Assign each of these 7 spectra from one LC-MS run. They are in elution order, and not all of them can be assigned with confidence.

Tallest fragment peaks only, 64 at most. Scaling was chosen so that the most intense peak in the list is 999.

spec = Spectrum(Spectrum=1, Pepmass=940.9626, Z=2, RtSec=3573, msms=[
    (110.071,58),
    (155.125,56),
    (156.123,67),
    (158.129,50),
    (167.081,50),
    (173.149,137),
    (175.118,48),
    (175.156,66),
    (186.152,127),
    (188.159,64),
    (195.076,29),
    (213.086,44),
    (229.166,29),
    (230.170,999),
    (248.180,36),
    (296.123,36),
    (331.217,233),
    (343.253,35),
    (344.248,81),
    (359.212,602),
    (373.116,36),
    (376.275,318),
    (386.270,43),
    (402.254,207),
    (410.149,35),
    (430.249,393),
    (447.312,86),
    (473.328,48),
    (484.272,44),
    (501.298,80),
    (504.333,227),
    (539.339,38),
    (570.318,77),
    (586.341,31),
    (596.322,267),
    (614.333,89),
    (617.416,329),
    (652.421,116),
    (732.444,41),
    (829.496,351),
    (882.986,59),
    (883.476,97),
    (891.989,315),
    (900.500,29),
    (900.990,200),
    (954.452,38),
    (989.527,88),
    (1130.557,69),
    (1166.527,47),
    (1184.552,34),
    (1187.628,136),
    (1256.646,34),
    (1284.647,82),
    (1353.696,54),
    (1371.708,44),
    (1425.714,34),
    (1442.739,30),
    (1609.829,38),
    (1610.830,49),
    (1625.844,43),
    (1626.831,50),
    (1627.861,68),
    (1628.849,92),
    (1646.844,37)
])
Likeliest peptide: [TMT6plex]-EAPS[Phospho]PTC[Carbamidomethyl]PDLGAK[TMT6plex] [0.90]; alternatively [TMT6plex]-EAPSPT[Phospho]C[Carbamidomethyl]PDLGAK[TMT6plex] [0.05]
Localization is not certain.
PTMs: a TMT 6/10/11-plex tag on the N-terminus, phosphorylation on S4, carbamidomethylation on C7 and a TMT 6/10/11-plex tag on K13 | Calculated mass: 1879.9157 Da | Precursor error: -2.7 ppm
Assignments, taking the likeliest candidate: y1 376.275 | y2 447.312 | y3 504.333 | y4 617.416 | y5 732.444 | y6 829.496 | y7 989.527 | y9 1187.628 | b1 359.212 | b2 430.249 | y10-98 1256.646 | y11-98 1353.696 | b4-98 596.322 | b7-98 954.452 | b9-98 1166.527 | a1 331.217 | a2 402.254 | internal-PD 213.086 | internal-C[Carbamidomethyl]PD 373.116 | tag ion 230.170

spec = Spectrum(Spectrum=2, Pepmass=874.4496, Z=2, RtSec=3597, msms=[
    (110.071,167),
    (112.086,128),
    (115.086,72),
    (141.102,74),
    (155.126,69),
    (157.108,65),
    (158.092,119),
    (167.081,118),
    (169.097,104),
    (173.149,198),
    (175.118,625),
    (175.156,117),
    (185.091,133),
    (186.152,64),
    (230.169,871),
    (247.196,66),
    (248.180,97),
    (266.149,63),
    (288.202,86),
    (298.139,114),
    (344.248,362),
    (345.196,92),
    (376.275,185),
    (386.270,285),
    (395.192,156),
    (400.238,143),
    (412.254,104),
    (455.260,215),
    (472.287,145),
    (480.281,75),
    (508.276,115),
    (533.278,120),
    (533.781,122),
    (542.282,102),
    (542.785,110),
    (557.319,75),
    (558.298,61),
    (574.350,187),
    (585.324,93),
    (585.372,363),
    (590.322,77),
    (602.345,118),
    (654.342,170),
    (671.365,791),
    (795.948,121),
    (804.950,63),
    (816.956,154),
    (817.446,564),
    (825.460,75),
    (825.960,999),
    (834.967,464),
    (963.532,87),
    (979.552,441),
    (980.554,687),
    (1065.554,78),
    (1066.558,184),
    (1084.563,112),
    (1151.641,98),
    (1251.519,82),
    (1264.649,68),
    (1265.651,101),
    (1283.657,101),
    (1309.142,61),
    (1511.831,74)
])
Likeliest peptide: [TMT6plex]-RSES[Phospho]PPAELPSLR [0.99]
PTMs: a TMT 6/10/11-plex tag on the N-terminus and phosphorylation on S4 | Calculated mass: 1746.8869 Da | Precursor error: -1.3 ppm
Assignments: y1 175.118 | y2 288.202 | y4 472.287 | y5 585.372 | y9 979.552 | b1 386.270 | b3 602.345 | y1-18 157.108 | y1-17 158.092 | y4-17 455.260 | y12-98 1264.649 | b4-98 671.365 | b8-98 1065.554 | b8-98^2 533.278 | a3 574.350 | parent-98^2 825.460 | internal-PPA 266.149 | internal-PAE 298.139 | internal-PPAE 395.192 | internal-PPAEL 508.276 | imm(R-17) 112.086 | tag ion 230.169 | b8-98^2 iso1 533.781 | y12-98 iso1 1265.651

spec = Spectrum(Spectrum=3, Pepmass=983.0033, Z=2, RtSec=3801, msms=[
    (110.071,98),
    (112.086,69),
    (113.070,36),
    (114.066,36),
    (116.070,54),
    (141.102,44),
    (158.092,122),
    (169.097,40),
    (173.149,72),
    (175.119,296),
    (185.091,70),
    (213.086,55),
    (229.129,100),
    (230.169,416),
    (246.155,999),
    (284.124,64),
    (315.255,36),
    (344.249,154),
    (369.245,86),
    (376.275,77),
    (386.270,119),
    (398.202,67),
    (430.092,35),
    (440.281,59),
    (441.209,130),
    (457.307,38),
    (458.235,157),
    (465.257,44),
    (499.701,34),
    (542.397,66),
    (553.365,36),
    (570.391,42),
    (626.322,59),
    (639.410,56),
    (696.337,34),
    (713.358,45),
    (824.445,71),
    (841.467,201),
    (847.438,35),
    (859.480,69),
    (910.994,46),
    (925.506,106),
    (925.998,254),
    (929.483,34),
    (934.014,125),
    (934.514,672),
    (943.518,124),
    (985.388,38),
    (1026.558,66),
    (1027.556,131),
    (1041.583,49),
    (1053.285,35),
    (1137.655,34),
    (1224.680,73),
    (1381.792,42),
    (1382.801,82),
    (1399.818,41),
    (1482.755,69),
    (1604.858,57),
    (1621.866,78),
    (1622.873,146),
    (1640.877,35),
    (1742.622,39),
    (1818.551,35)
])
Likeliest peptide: [TMT6plex]-RALS[Phospho]SDSILSPAPDAR [0.55]; alternatively [TMT6plex]-RALSS[Phospho]DSILSPAPDAR [0.35]; alternatively [TMT6plex]-RALSSDS[Phospho]ILSPAPDAR [0.05]
Localization is not certain.
Assignments, taking the likeliest candidate: y1 175.119 | y2 246.155 | y4 458.235 | y6 626.322 | y7 713.358 | y10 1026.558 | b1 386.270 | b2 457.307 | b3 570.391 | y1-17 158.092 | y2-17 229.129 | y4-17 441.209 | b2-17 440.281 | b3-17 553.365 | b4-98 639.410 | b6-98 841.467 | b8-98 1041.583 | b14-98 1621.866 | a3 542.397 | parent-98^2 934.014 | internal-PA-28 141.102 | internal-PA 169.097 | internal-SP 185.091 | internal-PD 213.086 | internal-APD 284.124 | imm(R-17) 112.086 | tag ion 230.169 | b14-98 iso1 1622.873

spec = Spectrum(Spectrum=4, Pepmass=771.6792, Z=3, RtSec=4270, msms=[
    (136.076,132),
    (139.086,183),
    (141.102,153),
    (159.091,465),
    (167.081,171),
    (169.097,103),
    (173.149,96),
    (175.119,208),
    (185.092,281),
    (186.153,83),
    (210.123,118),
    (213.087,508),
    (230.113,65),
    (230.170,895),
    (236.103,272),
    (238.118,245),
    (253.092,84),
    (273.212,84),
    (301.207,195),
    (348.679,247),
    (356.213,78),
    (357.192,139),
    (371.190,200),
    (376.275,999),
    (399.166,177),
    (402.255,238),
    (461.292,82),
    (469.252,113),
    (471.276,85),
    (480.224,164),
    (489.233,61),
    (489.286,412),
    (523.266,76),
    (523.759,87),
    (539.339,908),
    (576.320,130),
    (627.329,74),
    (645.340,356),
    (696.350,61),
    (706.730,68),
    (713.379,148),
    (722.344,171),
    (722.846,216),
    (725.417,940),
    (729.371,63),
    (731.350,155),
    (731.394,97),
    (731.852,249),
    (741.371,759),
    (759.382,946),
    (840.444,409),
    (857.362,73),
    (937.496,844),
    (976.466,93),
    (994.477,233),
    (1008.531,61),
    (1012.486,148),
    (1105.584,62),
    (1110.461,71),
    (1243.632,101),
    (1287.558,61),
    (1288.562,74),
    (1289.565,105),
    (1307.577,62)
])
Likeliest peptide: [TMT6plex]-ATSSS[Phospho]NPSS[Phospho]PAPDWYK[TMT6plex] [0.70]; alternatively [TMT6plex]-ATSSS[Phospho]NPS[Phospho]SPAPDWYK[TMT6plex] [0.25]
Localization is not certain.
Assignments, taking the likeliest candidate: y1 376.275 | y2 539.339 | y3 725.417 | y4 840.444 | y5 937.496 | y5^2 469.252 | y6 1008.531 | y7 1105.584 | b1 301.207 | b2 402.255 | b3 489.286 | b4 576.320 | b6 857.362 | b3-18 471.276 | b5-98 645.340 | b6-98 759.382 | b9-98 1110.461 | a1 273.212 | a3 461.292 | internal-PA-28 141.102 | internal-PS-18 167.081 | internal-PA 169.097 | internal-PS 185.092 | internal-PD 213.087 | internal-PDW 399.166 | imm(Y) 136.076 | imm(W) 159.091 | tag ion 230.170

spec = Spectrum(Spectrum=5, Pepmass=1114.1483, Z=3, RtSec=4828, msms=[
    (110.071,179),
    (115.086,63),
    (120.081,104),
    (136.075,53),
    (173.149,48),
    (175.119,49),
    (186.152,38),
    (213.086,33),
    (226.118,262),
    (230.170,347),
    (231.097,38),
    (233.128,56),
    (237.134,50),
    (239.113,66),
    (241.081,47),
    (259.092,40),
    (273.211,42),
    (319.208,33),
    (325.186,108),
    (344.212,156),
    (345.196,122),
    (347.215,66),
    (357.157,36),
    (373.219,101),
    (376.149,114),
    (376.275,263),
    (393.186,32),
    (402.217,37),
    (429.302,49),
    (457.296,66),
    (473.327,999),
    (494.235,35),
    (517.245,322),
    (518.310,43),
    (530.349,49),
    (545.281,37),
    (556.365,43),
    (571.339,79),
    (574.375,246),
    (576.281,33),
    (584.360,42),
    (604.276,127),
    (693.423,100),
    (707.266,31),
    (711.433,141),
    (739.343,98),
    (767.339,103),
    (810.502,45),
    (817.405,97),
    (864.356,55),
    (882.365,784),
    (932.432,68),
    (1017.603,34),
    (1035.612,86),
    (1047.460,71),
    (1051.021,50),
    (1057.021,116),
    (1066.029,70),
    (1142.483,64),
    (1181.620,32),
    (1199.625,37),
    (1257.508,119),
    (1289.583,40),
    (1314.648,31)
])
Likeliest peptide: [TMT6plex]-DGDSYDPYDFS[Phospho]DTEEEMPQVHTPK[TMT6plex] [0.55]; alternatively [TMT6plex]-DGDSYDPYDFSDT[Phospho]EEEMPQVHTPK[TMT6plex] [0.40]
Localization is not certain.
Assignments, taking the likeliest candidate: y1 376.275 | y2 473.327 | y3 574.375 | y4 711.433 | y5 810.502 | y7 1035.612 | y7^2 518.310 | b1 345.196 | b2 402.217 | b3 517.245 | b4 604.276 | b5 767.339 | b6 882.365 | b8 1142.483 | b9 1257.508 | y3-18 556.365 | y4-18 693.423 | y4-18^2 347.215 | y7-18 1017.603 | b6-18 864.356 | a4 576.281 | a5 739.343 | internal-DP 213.086 | internal-PQ 226.118 | internal-TE 231.097 | internal-VH 237.134 | internal-HT 239.113 | internal-EE-18 241.081 | internal-EE 259.092 | internal-PQV 325.186 | internal-MPQ 357.157 | internal-YDP 376.149 | imm(H) 110.071 | imm(F) 120.081 | imm(Y) 136.075 | tag ion 230.170

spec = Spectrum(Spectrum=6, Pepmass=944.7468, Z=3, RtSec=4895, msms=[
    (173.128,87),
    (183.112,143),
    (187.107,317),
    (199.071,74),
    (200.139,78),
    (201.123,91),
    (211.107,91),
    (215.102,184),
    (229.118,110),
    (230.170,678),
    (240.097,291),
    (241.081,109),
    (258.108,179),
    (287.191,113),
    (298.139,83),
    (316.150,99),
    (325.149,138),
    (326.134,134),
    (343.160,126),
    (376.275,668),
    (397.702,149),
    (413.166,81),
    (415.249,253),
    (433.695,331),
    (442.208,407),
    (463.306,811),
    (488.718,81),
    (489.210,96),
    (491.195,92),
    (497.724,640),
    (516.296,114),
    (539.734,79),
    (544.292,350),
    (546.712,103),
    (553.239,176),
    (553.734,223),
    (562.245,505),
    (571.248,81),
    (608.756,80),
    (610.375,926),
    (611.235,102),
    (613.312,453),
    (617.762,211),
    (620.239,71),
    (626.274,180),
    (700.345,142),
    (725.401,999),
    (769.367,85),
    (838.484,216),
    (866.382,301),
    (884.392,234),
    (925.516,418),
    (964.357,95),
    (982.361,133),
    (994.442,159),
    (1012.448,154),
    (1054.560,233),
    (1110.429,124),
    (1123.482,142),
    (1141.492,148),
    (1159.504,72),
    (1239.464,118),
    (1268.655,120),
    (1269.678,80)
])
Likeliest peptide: [TMT6plex]-GQES[Phospho]SS[Phospho]DQEQVDVESIDFSK[TMT6plex] [0.75]; alternatively [TMT6plex]-GQESS[Phospho]S[Phospho]DQEQVDVESIDFSK[TMT6plex] [0.20]
Localization is not certain.
Assignments, taking the likeliest candidate: y1 376.275 | y2 463.306 | y3 610.375 | y4 725.401 | y5 838.484 | y6 925.516 | y7 1054.560 | y9 1268.655 | b1 287.191 | b2 415.249 | b3 544.292 | b4-98 613.312 | b5-98 700.345 | b7-98 982.361 | b8-98 1110.429 | b9-98 1239.464 | a3 516.296 | internal-SI-28 173.128 | internal-SI-18 183.112 | internal-VD-28 187.107 | internal-SI 201.123 | internal-VE-18 211.107 | internal-VD 215.102 | internal-VE 229.118 | internal-QE-18 240.097 | internal-QE 258.108 | internal-VES-18 298.139 | internal-VES 316.150 | internal-QVD 343.160 | tag ion 230.170

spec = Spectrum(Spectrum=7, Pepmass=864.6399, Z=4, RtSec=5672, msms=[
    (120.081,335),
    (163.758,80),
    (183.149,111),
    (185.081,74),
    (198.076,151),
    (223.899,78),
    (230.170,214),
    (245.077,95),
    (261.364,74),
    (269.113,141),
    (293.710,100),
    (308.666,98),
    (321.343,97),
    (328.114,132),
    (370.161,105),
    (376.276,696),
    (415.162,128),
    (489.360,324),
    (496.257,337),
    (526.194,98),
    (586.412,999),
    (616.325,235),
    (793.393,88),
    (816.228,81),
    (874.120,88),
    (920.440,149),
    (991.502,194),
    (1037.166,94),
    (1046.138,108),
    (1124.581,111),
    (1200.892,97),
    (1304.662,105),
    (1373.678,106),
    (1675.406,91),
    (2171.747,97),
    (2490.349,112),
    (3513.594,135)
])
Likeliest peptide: [TMT6plex]-RDDFLDLAES[Phospho]PNASDTEC[Carbamidomethyl]S[Phospho]DEIPLK[TMT6plex] [0.30]; alternatively [TMT6plex]-RDDFLDLAES[Phospho]PNAS[Phospho]DTEC[Carbamidomethyl]SDEIPLK[TMT6plex] [0.30]; alternatively [TMT6plex]-RDDFLDLAES[Phospho]PNASDT[Phospho]EC[Carbamidomethyl]SDEIPLK[TMT6plex] [0.20]
Localization is not certain.
Assignments, taking the likeliest candidate: y1 376.276 | y2 489.360 | y3 586.412 | y3^2 293.710 | b3 616.325 | b3^2 308.666 | b6 991.502 | b6^2 496.257 | b9 1304.662 | b10-98 1373.678 | internal-DE 245.077 | imm(F) 120.081 | tag ion 230.170

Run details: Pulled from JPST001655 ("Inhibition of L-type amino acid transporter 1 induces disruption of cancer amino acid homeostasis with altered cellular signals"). Biological source: Homo sapiens. Recorded for this sample: material: biliary tract cancer cells; strain: KKU-100; time: 15 min; extract: Fe(III)-IMAC phosphopeptide enrichment. Proteolysis: trypsin. Note that the instrument was Q Exactive.